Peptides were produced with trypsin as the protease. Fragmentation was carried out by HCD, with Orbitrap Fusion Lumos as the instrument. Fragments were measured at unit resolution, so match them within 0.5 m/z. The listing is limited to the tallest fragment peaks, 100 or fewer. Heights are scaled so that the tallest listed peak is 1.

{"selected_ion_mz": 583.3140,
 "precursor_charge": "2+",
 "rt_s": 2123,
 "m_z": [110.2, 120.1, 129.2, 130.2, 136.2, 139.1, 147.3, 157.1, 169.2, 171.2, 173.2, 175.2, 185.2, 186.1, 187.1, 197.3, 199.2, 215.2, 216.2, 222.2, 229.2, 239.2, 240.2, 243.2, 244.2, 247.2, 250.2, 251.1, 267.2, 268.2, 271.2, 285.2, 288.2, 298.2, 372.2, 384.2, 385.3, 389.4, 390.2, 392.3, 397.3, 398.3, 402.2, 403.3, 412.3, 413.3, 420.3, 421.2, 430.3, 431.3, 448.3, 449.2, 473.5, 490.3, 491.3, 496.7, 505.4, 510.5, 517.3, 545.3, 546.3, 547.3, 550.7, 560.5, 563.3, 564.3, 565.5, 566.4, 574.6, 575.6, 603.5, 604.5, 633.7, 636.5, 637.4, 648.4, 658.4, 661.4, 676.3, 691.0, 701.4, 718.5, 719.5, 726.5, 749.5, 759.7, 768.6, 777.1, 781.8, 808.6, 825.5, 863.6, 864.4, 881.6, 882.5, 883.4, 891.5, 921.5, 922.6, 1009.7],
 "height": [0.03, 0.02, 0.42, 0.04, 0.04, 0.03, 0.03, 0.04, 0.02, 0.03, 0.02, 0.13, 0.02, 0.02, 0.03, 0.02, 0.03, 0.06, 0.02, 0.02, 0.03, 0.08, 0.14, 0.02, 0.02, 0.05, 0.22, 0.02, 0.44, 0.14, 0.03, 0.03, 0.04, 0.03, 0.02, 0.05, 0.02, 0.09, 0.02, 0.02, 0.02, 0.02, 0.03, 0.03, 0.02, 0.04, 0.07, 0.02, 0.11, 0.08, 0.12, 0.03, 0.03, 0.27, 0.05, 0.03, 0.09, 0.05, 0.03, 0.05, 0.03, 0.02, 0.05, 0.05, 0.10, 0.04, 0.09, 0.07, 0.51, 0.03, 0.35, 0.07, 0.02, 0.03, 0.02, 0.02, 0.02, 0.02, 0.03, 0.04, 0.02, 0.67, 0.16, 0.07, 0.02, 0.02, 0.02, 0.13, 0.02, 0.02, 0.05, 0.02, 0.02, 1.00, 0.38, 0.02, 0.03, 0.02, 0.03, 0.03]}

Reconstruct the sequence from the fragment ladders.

The 2+ precursor at m/z 583.3140 corresponds to a neutral mass of 1164.613 Da.

The y ladder begins at 19.018 (water plus a proton) and is read from the C-terminus:
y1 175.2: +156.2 = R
y2 288.2: +113.0 = L/I
y3 389.4: +101.2 = T
y4 490.3: +100.9 = T
y5 603.5: +113.2 = L/I
y6 718.5: +115.0 = D
y7 881.6: +163.1 = Y
y8 1009.7: +128.1 = K/Q
Spacing between the final y ion and MH+: 155.9 = possibly R, or G + V (order not shown)

Take a proton (1.007) as the start and read the b series from the N-terminus:
b(n) 157.1: +156.1 = possibly R, or G + V (order not shown)
b(n) 285.2: +128.1 = K/Q
b(n) 448.3: +163.1 = Y
b(n) 563.3: +115.0 = D
b(n) 676.3: +113.0 = L/I

So far the sequence reads <gap 156.1>(K/Q)YDLTTLR, with masses in place of the unread parts. L = Leu or Ile.

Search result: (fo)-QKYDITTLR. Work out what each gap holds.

156.1: (fo)-Q, 156.053 by calculation
Whole peptide: calculated 1164.614 Da, measured 1164.613.

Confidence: probable, 90%
Annotated peaks:
y7 881.6
y6 718.5
precursor-H2O^2 574.6
b2-H2O 267.2
a1 129.2
y7 iso1 882.5
y5 603.5
y4 490.3
y6 iso1 719.5
y1 175.2
b3 448.3
b3-H2O 430.3
b4 563.3
y3 389.4
y8^2 505.4
a3 420.3
y5 iso1 604.5
y4 iso1 491.3
b4-H2O 545.3
b4 iso1 564.3
y2 288.2
Imm-Y 136.2
b1 157.1
b5 676.3
y2-NH3 271.2
b2 285.2
b3 iso1 449.2
y8 1009.7
a6 749.5
y7-H2O 863.6
a5 648.4
b5-H2O 658.4
y3 iso1 390.2